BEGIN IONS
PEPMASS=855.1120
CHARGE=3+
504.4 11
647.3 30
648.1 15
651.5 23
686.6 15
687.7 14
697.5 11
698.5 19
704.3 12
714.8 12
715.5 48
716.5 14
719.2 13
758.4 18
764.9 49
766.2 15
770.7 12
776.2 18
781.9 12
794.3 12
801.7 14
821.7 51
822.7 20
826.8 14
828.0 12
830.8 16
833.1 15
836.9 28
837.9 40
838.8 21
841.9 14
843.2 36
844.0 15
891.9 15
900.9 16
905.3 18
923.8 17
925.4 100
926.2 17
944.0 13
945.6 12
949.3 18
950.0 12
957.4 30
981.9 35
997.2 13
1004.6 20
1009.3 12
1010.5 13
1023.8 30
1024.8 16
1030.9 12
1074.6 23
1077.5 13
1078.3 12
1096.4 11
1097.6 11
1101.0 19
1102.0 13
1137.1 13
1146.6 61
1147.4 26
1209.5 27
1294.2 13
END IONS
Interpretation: NASPTMLPSNPLGFITTGLFSAQAK, 0.99
Theoretical neutral mass: 2562.3152 Da | Precursor mass error: -0.4 ppm | Backbone bonds with an ion: 11 of 24 | Measured neutral mass: 2562.314 Da | Residues the ladder does not order: N1-S3, P4-M6, P8-S9, P11-F14, T16-G18, S21-A24
Peak assignments:
925.4 y18 2+
1146.6 y22 2+
821.7 y8 or b16 2+
715.5 b7
981.9 y19 2+
957.4 b19 2+
1023.8 y10
1209.5 b24 2+
651.5 y6
698.5 b7-NH3
776.2 y15 2+
900.9 b18 2+
1024.8 y10 13C
833.1 y16 2+
716.5 b7 13C
714.8 b14 2+
1030.9 b20 2+
504.4 y5

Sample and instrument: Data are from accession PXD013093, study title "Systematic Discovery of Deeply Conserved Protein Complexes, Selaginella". Sample source (organism): Selaginella moellendorffii. The sample: run type: fraction series; material: green tissue; extract: native protein extract, size exclusion chromatography; fraction: SEC fraction 26. The digestion used trypsin. MS/MS acquired on Orbitrap Fusion Lumos. Fragment m/z values are accurate only to about 0.5.